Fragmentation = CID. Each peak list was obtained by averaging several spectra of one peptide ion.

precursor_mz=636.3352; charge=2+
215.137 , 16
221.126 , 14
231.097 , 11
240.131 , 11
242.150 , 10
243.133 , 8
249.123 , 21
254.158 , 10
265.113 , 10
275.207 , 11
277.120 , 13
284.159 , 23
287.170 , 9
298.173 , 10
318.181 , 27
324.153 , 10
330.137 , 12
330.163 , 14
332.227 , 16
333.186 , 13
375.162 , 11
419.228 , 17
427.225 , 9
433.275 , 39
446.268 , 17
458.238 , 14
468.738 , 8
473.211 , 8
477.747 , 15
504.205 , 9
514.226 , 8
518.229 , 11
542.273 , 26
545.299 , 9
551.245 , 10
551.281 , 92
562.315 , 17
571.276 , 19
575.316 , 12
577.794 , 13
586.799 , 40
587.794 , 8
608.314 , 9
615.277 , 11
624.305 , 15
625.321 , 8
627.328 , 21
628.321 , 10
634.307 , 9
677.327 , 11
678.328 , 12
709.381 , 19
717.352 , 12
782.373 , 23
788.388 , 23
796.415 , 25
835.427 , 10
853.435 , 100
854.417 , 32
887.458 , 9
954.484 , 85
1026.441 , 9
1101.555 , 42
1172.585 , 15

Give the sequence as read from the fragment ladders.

A precursor at m/z 636.3352 with charge 2+ means a neutral mass of 1270.656 Da.

y-ion ladder, read starting at the C-terminus, from H2O plus a proton (19.018):
y2 275.207: +256.189 = possibly K + K
y3 332.227: +57.020 = G
y4 433.275: +101.048 = T
y5 562.315: +129.040 = E
y6 709.381: +147.066 = F
y7 796.415: +87.034 = S
y8 853.435: +57.020 = G
y9 954.484: +101.049 = T
y10 1101.555: +147.071 = F
y11 1172.585: +71.030 = A
Intact peptide (MH+) less the final y ion: 99.08 = V

b series from the N-terminal end, starting value H+ (1.007):
b? 318.181: +317.174 = a stretch of undetermined residues
b? 419.228: +101.047 = T

So far the sequence reads VAFTGSFETG<gap 256.189>, with masses in place of the unread parts.

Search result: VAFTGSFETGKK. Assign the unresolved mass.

256.189 = KK (calculated 256.190)
The whole peptide comes to 1270.656 Da, against 1270.656 measured.

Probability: 99%
Peak assignments:
  221.126 internal FT-28
  231.097 internal ET
  249.123 internal FT
  275.207 y2
  277.120 internal FE
  287.170 internal TGK
  318.181 b3
  332.227 y3
  419.228 b4
  427.225 y8^2
  433.275 y4
  458.238 b5-18
  468.738 y9-18^2
  477.747 y9^2
  542.273 y10-18^2
  545.299 y5-17
  551.281 y10^2
  562.315 y5
  577.794 y11-18^2
  586.799 y11^2
  627.328 precursor-18^2
  709.381 y6
  796.415 y7
  835.427 y8-18
  853.435 y8
  954.484 y9
  1101.555 y10
  1172.585 y11